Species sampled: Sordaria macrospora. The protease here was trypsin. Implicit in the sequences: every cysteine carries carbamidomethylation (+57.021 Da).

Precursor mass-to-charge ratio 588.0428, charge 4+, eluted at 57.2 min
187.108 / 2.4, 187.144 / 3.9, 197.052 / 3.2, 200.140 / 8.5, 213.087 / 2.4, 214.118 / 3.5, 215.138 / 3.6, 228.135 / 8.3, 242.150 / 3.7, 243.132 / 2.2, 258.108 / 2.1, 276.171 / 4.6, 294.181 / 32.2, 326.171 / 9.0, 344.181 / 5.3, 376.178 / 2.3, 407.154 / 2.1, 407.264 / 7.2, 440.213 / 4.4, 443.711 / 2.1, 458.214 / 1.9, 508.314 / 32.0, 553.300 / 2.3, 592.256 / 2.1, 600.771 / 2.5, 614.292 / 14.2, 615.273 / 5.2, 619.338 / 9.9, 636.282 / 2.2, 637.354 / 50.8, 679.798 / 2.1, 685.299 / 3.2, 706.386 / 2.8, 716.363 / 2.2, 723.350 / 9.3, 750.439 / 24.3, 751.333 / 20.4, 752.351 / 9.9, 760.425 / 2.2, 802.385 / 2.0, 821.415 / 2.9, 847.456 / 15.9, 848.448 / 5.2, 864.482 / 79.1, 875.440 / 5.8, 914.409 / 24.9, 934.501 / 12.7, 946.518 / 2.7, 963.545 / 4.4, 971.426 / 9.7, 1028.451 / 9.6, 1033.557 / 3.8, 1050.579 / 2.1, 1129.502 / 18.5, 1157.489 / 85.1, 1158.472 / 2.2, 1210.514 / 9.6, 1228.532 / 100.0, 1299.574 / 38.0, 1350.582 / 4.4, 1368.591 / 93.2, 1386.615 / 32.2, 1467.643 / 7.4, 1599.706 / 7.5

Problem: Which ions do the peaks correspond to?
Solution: 1228.532 is b11 | 1368.591 is b13-H2O | 1157.489 is b10 | 864.482 is y7 | 637.354 is y5 | 1299.574 is b12 | 1386.615 is b13 | 294.181 is y2 | 508.314 is y4 | 914.409 is b7 | 750.439 is y6 | 1129.502 is a10 | 847.456 is y7-NH3 | 614.292 is b5 | 619.338 is y5-H2O | 971.426 is b8 | 1210.514 is b11-H2O | 1028.451 is b9 | 326.171 is internal LET-H2O | 200.140 is internal NL-CO | 228.135 is internal NL | 1599.706 is b15 | 1467.643 is b14-H2O | 407.264 is y3 | 344.181 is internal LET | 276.171 is y2-H2O | 963.545 is y8 | 187.144 is internal TL-CO | 1033.557 is y9-NH3 | 215.138 is internal TL | 214.118 is internal VN | 685.299 is b13-NH3^2 | 946.518 is y8-NH3 | 187.108 is internal SV | 376.178 is b6^2 | 243.132 is internal LE | 258.108 is internal GEA | 1050.579 is y9 | 407.154 is internal YGGE

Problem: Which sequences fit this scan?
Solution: IDRNDHYGGEAASVNLETLFK
Chance of being right: 0.99

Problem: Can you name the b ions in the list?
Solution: b5, b6, b7, b8, b9, b10, b11, b12, b13 and b15.

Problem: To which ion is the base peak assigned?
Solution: The annotation at m/z 1228.532 is b11, which stands for the first 11 residues (IDRNDHYGGEA), charge 1+.

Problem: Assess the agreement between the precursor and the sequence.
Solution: The m/z calculates to 588.0422, so the error is +1.0 ppm.

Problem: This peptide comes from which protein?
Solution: Rab GDP dissociation inhibitor (SMACR_01701, A0A8S9A132), residues 37 to 57.